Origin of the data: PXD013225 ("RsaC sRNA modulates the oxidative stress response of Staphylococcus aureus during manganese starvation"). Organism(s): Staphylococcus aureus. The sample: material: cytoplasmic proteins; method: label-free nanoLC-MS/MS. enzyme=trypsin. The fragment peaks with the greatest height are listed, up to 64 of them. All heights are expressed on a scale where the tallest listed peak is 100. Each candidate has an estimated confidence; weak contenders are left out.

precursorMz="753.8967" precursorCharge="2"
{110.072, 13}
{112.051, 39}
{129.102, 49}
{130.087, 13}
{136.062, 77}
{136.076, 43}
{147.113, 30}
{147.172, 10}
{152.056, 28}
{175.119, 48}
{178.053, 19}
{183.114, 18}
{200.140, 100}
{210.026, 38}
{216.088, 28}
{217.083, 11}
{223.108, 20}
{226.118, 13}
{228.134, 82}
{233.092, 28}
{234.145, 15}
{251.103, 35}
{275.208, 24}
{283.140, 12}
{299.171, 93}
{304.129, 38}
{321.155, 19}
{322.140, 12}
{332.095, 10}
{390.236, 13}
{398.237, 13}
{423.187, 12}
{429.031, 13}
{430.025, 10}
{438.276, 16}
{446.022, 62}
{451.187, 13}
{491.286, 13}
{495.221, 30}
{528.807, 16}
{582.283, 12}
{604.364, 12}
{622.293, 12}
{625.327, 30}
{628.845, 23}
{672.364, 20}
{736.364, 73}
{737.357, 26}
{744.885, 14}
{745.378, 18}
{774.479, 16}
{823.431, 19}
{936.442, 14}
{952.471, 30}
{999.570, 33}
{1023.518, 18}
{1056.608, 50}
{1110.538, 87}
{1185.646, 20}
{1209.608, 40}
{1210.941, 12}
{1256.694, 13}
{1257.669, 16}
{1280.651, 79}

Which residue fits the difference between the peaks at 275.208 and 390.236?
The two peaks differ by 115.028; this matches aspartate (D), residue mass 115.027.

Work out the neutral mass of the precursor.
First m/z − 1.00728, then × 2: 1505.779 Da.

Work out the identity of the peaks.
147.113 y1+; 275.208 y2+; 390.236 y3+; 491.286 y4+; 604.364 y5+; 774.479 y7+; 1056.608 y10+; 528.807 y10++; 1185.646 y11+; 1256.694 y12+; 628.845 y12++; 672.364 y13++; 251.103 b2+; 322.140 b3+; 451.187 b4+; 129.102 y1-H2O+; 130.087 y1-NH3+; 233.092 b2-H2O+; 304.129 b3-H2O+; 223.108 a2+; 423.187 a4+; 744.885 precursor-H2O++; 745.378 precursor-NH3++; 283.140 int GPQ; 299.171 int QGL; 136.076 immonium Y

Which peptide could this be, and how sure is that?
YSAEGPQGLLTDKK (99%)

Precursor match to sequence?
Referenced to the computed m/z of 753.8936, the error is +4.2 ppm.